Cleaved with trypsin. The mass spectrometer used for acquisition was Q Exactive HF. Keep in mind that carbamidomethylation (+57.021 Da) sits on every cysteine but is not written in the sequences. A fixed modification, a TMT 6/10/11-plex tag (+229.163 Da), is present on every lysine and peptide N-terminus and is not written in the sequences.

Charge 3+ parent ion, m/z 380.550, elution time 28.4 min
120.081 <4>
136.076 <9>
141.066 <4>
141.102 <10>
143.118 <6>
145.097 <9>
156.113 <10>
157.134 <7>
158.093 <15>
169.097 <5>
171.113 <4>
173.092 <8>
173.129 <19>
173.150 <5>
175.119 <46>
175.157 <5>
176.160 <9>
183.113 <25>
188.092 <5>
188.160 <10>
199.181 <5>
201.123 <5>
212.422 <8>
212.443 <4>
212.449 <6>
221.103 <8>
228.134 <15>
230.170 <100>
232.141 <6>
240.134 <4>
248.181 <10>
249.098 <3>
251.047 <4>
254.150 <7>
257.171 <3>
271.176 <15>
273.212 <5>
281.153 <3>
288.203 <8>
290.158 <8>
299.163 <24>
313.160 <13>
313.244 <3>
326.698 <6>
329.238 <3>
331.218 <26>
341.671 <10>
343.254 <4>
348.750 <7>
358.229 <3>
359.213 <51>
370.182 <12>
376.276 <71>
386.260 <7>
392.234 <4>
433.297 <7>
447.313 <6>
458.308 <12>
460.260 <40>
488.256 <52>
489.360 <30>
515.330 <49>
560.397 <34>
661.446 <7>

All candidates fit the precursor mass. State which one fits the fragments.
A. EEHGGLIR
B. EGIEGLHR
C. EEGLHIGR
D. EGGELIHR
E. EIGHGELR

Option: A; peptide: EEHGGLIR. b and y ions matched: 10 for A, 2 for B, 5 for C, 2 for D and 3 for E.

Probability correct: 99%
Fragment assignments: 230.170 cleaved tag; 488.256 b2; 359.213 b1; 515.330 y5; 175.119 y1; 460.260 a2; 331.218 a1; 228.134 internal GGL; 158.093 y1-NH3; 271.176 y2-NH3; 313.160 b3++; 458.308 y4; 370.182 b5++; 341.671 b4++; 288.203 y2; 326.698 y6++